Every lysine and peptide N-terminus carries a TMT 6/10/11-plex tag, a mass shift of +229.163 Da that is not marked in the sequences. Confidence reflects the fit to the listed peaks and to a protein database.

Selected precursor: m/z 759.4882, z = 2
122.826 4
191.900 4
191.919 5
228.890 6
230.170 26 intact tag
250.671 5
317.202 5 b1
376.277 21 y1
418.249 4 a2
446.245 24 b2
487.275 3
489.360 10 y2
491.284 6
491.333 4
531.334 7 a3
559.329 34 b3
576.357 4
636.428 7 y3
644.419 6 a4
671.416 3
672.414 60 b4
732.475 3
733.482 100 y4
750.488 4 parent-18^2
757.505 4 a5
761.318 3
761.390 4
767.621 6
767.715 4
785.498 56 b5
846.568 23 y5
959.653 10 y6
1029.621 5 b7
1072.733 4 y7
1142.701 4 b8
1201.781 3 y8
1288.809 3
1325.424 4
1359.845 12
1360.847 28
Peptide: SELLLPFLK - 0.99
Chemical formula: C68[13C]8H126N12[15N]2O17; Monoisotopic mass: 1516.9634 Da; Error: -1.1 ppm; Bonds covered: 8 of 8; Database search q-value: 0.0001; Source protein: Ribosome maturation factor RimM (rimM, A0A0J6V3V9); Residues: 138-146; Taxon: Lacticaseibacillus rhamnosus; Observed mass: 1516.962 Da; Residues the ladder does not order: none

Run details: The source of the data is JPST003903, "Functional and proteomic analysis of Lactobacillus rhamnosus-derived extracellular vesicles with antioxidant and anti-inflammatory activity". The sample analysed here came from Lacticaseibacillus rhamnosus. Sample details: strain: BS-Pro-8 (KCTC 15876BP); material: bacterial vesicles (extracellular vesicles and cell-derived vesicles, pooled); method: TMT 6-plex, nano-LC C18, Orbitrap Exploris 480; tmt channels: extracellular vesicles and cell-derived vesicles. Proteolysis: trypsin. MS/MS fragmentation: HCD.